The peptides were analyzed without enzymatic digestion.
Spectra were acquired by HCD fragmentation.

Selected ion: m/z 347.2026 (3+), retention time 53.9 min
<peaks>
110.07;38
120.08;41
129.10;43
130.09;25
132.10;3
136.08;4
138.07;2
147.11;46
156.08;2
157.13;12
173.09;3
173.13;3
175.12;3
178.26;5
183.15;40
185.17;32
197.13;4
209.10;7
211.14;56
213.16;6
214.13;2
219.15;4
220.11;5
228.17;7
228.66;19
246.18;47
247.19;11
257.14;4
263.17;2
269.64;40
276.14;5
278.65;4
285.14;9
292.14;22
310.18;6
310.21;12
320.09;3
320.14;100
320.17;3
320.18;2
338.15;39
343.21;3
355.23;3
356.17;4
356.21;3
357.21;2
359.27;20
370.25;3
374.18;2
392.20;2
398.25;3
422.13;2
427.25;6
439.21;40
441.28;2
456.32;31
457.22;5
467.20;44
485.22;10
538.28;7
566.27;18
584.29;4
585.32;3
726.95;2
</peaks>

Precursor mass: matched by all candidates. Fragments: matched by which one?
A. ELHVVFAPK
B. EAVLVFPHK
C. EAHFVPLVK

Answer: C (EAHFVPLVK). Tally of matched b and y ions: 1 for A, 1 for B and 8 for C.

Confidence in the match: 0.99
Labelled peaks: imm(H) at 110.07; imm(F) at 120.08; y1-H2O at 129.10; y1-NH3 at 130.09; y1 at 147.11; a2 at 173.09; internal PL-CO at 183.15; internal LV-CO at 185.17; internal VP at 197.13; internal AH at 209.10; internal PL at 211.14; internal LV at 213.16; y2-H2O at 228.17; y4++ at 228.66; y2 at 246.18; internal HF-CO at 257.14; internal HF at 285.14; internal VPL at 310.21; b3-H2O at 320.14; b3 at 338.15; internal AHF at 356.17; y3 at 359.27; y4 at 456.32; a4 at 457.22; b4-H2O at 467.20; b4 at 485.22; b5-H2O at 566.27; b5 at 584.29